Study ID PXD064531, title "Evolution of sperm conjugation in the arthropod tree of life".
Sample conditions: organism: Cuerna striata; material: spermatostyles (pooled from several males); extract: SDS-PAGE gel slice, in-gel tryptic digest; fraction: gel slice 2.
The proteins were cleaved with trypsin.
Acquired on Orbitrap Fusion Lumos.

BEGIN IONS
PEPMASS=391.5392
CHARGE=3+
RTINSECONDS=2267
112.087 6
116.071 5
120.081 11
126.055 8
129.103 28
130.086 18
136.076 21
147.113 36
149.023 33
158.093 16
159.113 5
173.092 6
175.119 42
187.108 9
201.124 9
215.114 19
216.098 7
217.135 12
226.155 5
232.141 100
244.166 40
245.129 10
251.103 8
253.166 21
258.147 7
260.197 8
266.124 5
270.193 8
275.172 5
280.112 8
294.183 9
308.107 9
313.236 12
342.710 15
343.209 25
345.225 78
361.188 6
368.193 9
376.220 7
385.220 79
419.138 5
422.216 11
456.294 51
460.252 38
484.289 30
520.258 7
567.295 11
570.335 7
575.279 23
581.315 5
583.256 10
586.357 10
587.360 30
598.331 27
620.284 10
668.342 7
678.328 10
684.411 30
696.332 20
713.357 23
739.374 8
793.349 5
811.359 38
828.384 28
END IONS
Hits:
- LRDVNDDIGR | very strong, 99%
Modifications: none | Elemental formula: C47H81N17O18 | Calculated monoisotopic mass: 1171.5945 Da | Explained intensity: 55% | Bonds covered: 8 of 9 | Measured neutral mass: 1171.596 Da | Residues whose order the peaks leave open: L1-R2
Marked peaks:
mz,ion
175.119,y1
232.141,y2
345.225,y3
460.252,y4
575.279,y5
270.193,b2
385.220,b3
484.289,b4
598.331,b5
713.357,b6
828.384,b7
158.093,y1-NH3
215.114,y2-NH3
253.166,b2-NH3
368.193,b3-NH3
696.332,b6-NH3
811.359,b7-NH3
456.294,a4
570.335,a5
112.087,imm. R-NH3